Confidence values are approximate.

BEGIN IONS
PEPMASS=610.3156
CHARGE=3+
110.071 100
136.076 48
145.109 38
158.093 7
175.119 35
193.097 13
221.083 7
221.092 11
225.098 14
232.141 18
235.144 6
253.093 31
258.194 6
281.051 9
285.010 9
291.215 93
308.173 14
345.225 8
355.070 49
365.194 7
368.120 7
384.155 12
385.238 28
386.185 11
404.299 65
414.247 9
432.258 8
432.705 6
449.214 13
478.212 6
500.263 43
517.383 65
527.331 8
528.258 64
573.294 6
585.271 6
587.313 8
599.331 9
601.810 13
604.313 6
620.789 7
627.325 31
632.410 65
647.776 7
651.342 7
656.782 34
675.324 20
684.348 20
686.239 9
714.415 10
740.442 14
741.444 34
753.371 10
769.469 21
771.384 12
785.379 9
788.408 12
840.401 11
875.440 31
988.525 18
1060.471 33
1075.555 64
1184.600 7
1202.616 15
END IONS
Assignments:
110.071: Imm-H
136.076: Imm-Y
145.109: tag ion
193.097: int GY-CO
221.092: int GY
225.098: int DH-CO
253.093: int DH
291.215: y1+
308.173: b1+
365.194: b2+
368.120: int DHD
385.238: y5++
404.299: y2+
500.263: a3+
517.383: y3+
528.258: b3+
573.294: y9++
599.331: a4+
601.810: y10++
604.313: p-H2O+++
627.325: b4+
632.410: y4+
647.776: b11-H2O++
651.342: y11++
656.782: b11++
684.348: b5+
753.371: b6-H2O+
769.469: y5+
771.384: b6+
840.401: b7-H2O+
1060.471: b9+
1184.600: y10-H2O+
1202.616: y10+
Best candidate: (+144.10)-YGYVGSSSDHDLLK(+144.10)
How sure: firm, 99%
Formula: C76[13C]6H125N19[15N]2O26
Matched intensity: 67%
Bonds covered: 11 of 13
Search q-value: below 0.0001
Source protein: Fascin-3 (Fscn3, Q9QXW4)
Protein's organism: Mus musculus
Measured neutral mass: 1827.925 Da
Residues the ladder does not order: S7-D9

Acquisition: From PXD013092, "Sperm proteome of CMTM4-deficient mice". Source organism: Mus musculus. Sample conditions: material: sperm; itraq mix: Cmtm4 knockout and wild type. Cleaved with trypsin. The instrument was Q Exactive.